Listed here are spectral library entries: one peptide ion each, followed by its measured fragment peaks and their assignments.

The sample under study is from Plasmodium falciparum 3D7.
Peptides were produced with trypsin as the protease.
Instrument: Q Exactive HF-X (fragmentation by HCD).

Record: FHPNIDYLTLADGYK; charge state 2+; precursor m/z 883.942
129.1030; 108 "y(1)-H2O"
133.0864; 154
136.0761; 114 "immonium Y"
147.1131; 80 "y(1)"
166.0618; 207
199.1812; 86
212.1036; 116 "internal PN"
227.1757; 145
257.1401; 301 "a(2)"
268.1086; 368
285.1352; 999 "b(2)"
310.1752; 15 "y(2)"
325.1881; 47 "internal PNI"
326.2441; 84
367.1996; 95 "y(3)"
409.8221; 23
423.1905; 23
434.2261; 34
440.2151; 82 "internal PNID"
459.2815; 41
482.2271; 42 "y(4)"
515.2028; 13
549.2546; 31
553.2617; 74 "y(5)"
603.2783; 45 "internal PNIDY"
666.3443; 45 "y(6)"
716.3600; 55 "internal PNIDYL"
719.3439; 107
741.8734; 43 "y(13)²⁺"
767.3900; 82 "y(7)"
799.4016; 37
813.3663; 39
817.4017; 35
880.4769; 63 "y(8)"
912.4755; 25
913.4637; 19
981.4806; 76
999.4424; 41
1000.4600; 21
1001.5005; 26
1043.5482; 112 "y(9)"
1044.5369; 46
1080.5515; 30
1081.5465; 42
1116.5488; 35
1158.5747; 97 "y(10)"
1271.6425; 58 "y(11)"
1306.7163; 34
1307.7252; 91
1309.6703; 18
1385.6909; 33 "y(12)"
1400.7089; 20 "b(12)"
1464.7228; 35 "y(13)-H2O"
1465.7473; 28 "y(13)-NH3"
1482.7528; 506 "y(13)"
ID confidence: 99%

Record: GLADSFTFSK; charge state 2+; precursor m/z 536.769
75.0450; 119
84.0816; 33 "immonium K-NH3"
86.0972; 317 "immonium L/I"
87.0445; 39
89.0604; 27
120.0813; 157 "immonium F"
131.0706; 312
143.1183; 386 "a(2)"
149.0812; 194
167.0565; 217
171.1131; 163 "b(2)"
205.1087; 68
223.0630; 75
223.1192; 60
239.0954; 76
281.0515; 178
299.0624; 999
306.1435; 23
344.9775; 93
359.0287; 117
381.2139; 41 "y(3)"
408.0827; 18
408.1482; 19
415.0376; 285
463.1267; 17
482.2618; 39 "y(4)"
503.1100; 34
519.2152; 79
541.3467; 50
619.3079; 14
629.3246; 16 "y(5)"
654.5107; 13
656.3758; 21
659.3505; 16
716.3557; 29 "y(6)"
831.3917; 45 "y(7)"
884.4091; 16 "y(8)-H2O"
902.4300; 86 "y(8)"
ID confidence: 99%

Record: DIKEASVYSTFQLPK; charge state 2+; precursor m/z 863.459
129.1029; 999 "y(1)-H2O"
130.0658; 226
136.0763; 140 "immonium Y"
147.1136; 159 "y(1)"
159.0924; 95
185.1657; 99
201.1243; 208 "a(2)"
213.1609; 88
226.1560; 97 "y(2)-H2O"
240.1352; 83
244.1666; 518 "y(2)"
300.3369; 55
319.1996; 33
329.1827; 69 "internal KEA"
339.2061; 37 "b(3)-H2O"
341.1470; 29
357.2542; 93 "y(3)"
434.2249; 41
468.2435; 92 "b(4)-H2O"
485.3075; 45 "y(4)"
486.2581; 202 "b(4)"
497.2726; 43
515.2902; 61
529.2997; 31 "a(5)"
557.2971; 93 "b(5)"
575.2140; 30
590.3140; 40
627.2828; 22
632.3763; 37 "y(5)"
636.3173; 22
644.3236; 38 "b(6)"
678.3466; 27
705.3389; 38
712.3239; 65
733.4205; 44 "y(6)"
749.4055; 132 "y(13)²⁺"
813.3712; 86
820.4637; 137 "y(7)"
906.4654; 28 "b(8)"
963.4457; 26
983.5255; 219 "y(8)"
985.5168; 37
999.4490; 74
1000.4400; 46
1004.4850; 24
1076.5234; 27 "b(10)-H2O"
1082.5945; 108 "y(9)"
1083.5775; 49
1108.5135; 25
1141.5426; 33
1169.6232; 204 "y(10)"
1189.6046; 24
1206.5748; 19
1240.6611; 219 "y(11)"
1242.6482; 54
1254.6277; 50
1325.5830; 17
1351.6759; 22 "b(12)-H2O"
1369.7004; 198 "y(12)"
1482.7341; 29 "b(13)"
1483.7588; 26
ID confidence: 99%

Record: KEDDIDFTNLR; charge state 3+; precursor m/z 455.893
120.0814; 999 "immonium F"
129.1028; 254
131.0708; 120
136.0759; 163
147.1131; 121
175.1198; 184 "y(1)"
200.1404; 48
201.1236; 74
214.9316; 121
235.1084; 76
240.1344; 47 "b(2)-H2O"
288.2038; 64 "y(2)"
320.1256; 30
367.1981; 55
373.1713; 54 "b(3)"
383.2276; 29
385.2190; 33 "y(3)-NH3"
402.2468; 237 "y(3)"
443.2369; 100
488.2003; 236 "b(4)"
503.2955; 375 "y(4)"
573.2811; 25
590.3085; 117
601.2856; 87 "b(5)"
632.3486; 48 "y(5)-H2O"
650.3643; 219 "y(5)"
716.3101; 130 "b(6)"
747.3706; 39
765.3872; 85 "y(6)"
863.3846; 23 "b(7)"
1411.8069; 21
ID confidence: 99%

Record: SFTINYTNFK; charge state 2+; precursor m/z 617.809
86.0971; 719 "immonium L/I"
87.0560; 78 "immonium N"
120.0811; 418 "immonium F"
129.1025; 483 "y(1)-H2O"
131.0707; 357
136.0759; 360 "immonium Y"
147.1133; 271 "y(1)"
187.1440; 368 "internal TI-CO"
207.1132; 999 "a(2)"
215.1389; 176 "internal TI"
215.5137; 138
235.1077; 324 "b(2)"
272.1727; 209
318.1456; 203 "b(3)-H2O"
329.1846; 49 "internal TIN"
336.1563; 150 "b(3)"
341.1451; 63
383.7265; 65
385.2571; 55
403.2370; 58
408.2252; 100 "y(3)"
409.2806; 50
469.2103; 39
492.2505; 48 "y(4)-NH3"
493.2085; 40
509.2721; 123 "y(4)"
520.2902; 206
525.2847; 78
594.2798; 35
598.3683; 37
600.2907; 46
662.3226; 56
669.3950; 118
672.3320; 107 "y(5)"
765.4385; 169
766.4459; 289
777.4121; 42
786.3784; 359 "y(6)"
801.4525; 43
822.4572; 92
823.4698; 300
826.3502; 38
899.4627; 128 "y(7)"
928.4332; 31
952.5011; 82
994.4482; 60
1000.5150; 180 "y(8)"
1095.4841; 39
ID confidence: 99%